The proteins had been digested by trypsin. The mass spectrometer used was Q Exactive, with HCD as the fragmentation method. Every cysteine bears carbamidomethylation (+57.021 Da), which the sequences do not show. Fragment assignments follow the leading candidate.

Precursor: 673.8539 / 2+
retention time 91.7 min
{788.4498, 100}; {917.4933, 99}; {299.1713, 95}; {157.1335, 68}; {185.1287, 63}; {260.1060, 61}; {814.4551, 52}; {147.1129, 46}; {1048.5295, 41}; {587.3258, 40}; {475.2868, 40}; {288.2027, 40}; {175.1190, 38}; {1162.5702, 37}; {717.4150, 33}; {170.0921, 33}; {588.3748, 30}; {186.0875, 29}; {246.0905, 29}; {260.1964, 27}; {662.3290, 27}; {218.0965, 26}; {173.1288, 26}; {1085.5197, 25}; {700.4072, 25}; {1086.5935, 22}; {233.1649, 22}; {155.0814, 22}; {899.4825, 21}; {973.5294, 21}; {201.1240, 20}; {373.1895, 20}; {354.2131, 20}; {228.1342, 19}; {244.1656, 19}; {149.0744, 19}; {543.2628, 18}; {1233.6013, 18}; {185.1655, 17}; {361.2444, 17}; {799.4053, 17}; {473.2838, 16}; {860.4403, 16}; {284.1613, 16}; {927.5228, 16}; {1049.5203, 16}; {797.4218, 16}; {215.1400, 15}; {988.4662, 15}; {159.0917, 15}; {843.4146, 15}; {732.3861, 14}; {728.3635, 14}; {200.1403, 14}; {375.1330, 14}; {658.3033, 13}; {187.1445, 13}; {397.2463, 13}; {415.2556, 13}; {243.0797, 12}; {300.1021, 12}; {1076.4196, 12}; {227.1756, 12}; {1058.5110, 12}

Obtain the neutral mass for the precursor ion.
The expression (m/z − 1.00728) × 2 evaluates to 1345.693 Da.

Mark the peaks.
y1 at 147.1129, y2 at 260.1964, y3 at 361.2444, y4 at 475.2868, y5 at 588.3748, y6 at 717.4150, y7 at 788.4498, y8 at 917.4933, y9 at 1048.5295, y10 at 1162.5702, b2 at 185.1287, b3 at 299.1713, y8-H2O at 899.4825, a2 at 157.1335, internal AN at 186.0875, internal TL-CO at 187.1445, internal IN-CO at 200.1403, internal TL at 215.1400, internal NM-CO at 218.0965, internal IN at 228.1342, internal NM at 246.0905, internal NME at 375.1330

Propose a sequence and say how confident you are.
LANMEAEINTLK
ID confidence: firm, 99%
Other candidates: none close

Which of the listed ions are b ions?
b2 and b3.

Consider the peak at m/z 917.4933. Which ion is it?
For m/z 917.4933, the assignment is y8: the last 8 residues (EAEINTLK), charge 1+.